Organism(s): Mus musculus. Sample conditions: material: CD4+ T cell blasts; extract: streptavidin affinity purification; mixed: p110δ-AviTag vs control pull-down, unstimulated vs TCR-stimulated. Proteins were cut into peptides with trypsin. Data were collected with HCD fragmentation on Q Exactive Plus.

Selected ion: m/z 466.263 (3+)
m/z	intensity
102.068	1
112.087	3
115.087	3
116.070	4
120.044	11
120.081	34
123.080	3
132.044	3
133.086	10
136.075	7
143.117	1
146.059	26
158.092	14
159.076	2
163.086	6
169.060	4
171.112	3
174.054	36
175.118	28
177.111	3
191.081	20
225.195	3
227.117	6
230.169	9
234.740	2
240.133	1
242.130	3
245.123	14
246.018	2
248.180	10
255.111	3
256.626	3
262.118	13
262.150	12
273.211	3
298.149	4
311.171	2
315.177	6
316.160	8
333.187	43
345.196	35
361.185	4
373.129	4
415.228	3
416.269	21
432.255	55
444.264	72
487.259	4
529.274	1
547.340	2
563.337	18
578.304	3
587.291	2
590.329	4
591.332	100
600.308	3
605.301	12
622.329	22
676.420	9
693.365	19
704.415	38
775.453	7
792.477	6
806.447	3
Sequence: (tmt)-DVFLAW(kyn)VASR
Posterior probability: 90%
Modifications: a TMT 6/10/11-plex tag on the N-terminus and oxidation to kynurenine on W6 | Elemental formula: C62[13C]4H102N15[15N]O17 | Calculated mass: 1395.7713 Da | Bonds covered: 9 of 9 | Order not fixed by the main ion series: none
Marked peaks:
immonium R-NH3: 112.087
immonium F: 120.081
internal-VA-CO: 143.117
y1-NH3: 158.092
internal-AS: 159.076
internal-VA: 171.112
y1: 175.118
intact tag: 230.169
y2-NH3: 245.123
internal-AW(kyn): 262.118
y2: 262.150
y3-H2O: 315.177
y3-NH3: 316.160
y3: 333.187
b1: 345.196
internal-AW(kyn)V: 361.185
y4-NH3: 415.228
a2: 416.269
y4: 432.255
b2: 444.264
a3: 563.337
b3: 591.332
y5-NH3: 605.301
y5: 622.329
a4: 676.420
y6: 693.365
b4: 704.415
b5: 775.453
y7: 806.447